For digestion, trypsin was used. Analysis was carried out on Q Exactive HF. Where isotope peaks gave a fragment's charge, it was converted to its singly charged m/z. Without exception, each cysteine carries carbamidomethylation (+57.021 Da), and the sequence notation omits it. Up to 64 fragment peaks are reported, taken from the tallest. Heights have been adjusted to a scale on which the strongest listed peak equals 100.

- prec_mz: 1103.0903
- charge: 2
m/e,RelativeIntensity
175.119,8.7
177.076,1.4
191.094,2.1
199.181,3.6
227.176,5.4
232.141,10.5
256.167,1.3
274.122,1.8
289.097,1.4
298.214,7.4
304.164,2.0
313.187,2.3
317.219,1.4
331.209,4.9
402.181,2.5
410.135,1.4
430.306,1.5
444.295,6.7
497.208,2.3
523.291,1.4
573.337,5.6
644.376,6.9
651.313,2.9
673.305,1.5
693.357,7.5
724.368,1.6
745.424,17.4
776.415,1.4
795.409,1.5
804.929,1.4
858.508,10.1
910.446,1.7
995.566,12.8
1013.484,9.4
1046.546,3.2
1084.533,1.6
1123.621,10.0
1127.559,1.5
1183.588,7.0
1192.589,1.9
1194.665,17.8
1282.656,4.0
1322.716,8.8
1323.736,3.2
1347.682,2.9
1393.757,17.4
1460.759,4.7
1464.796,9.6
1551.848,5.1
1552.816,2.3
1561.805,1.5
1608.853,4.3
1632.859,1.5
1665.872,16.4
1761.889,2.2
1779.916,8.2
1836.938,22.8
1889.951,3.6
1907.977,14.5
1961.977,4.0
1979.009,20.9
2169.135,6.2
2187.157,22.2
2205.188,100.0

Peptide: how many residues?
The peptide is 23 residues long.

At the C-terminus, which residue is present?
R, that is, arginine.

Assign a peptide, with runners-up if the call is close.
1. LLAAGNGGSAAQAQHLTAELVGR | 99%

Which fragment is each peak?
| m/z | ion |
|---|---|
| 175.119 | y1 |
| 232.141 | y2 |
| 331.209 | y3 |
| 444.295 | y4 |
| 573.337 | y5 |
| 644.376 | y6 |
| 745.424 | y7 |
| 858.508 | y8 |
| 995.566 | y9 |
| 1123.621 | y10 |
| 1194.665 | y11 |
| 1322.716 | y12 |
| 1393.757 | y13 |
| 1464.796 | y14 |
| 776.415 | y15 2+ |
| 1608.853 | y16 |
| 804.929 | y16 2+ |
| 1665.872 | y17 |
| 1779.916 | y18 |
| 1836.938 | y19 |
| 1907.977 | y20 |
| 1979.009 | y21 |
| 1046.546 | y22 2+ |
| 227.176 | b2 |
| 298.214 | b3 |
| 1347.682 | b15 |
| 1460.759 | b16 |
| 1561.805 | b17 |
| 1632.859 | b18 |
| 1761.889 | b19 |
| 1889.951 | y20-H2O |
| 1961.977 | y21-NH3 |
| 523.291 | b6-NH3 |
| 724.368 | b9-NH3 |
| 795.409 | b10-NH3 |
| 199.181 | a2 |
| 2205.188 | prec |
| 256.167 | int. LAA |
| 313.187 | int. LAAG |

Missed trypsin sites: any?
No site was missed.

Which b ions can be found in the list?
b2, b3, b15, b16, b17, b18 and b19.

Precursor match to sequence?
Against the calculated m/z of 1103.0904, the error is -0.1 ppm.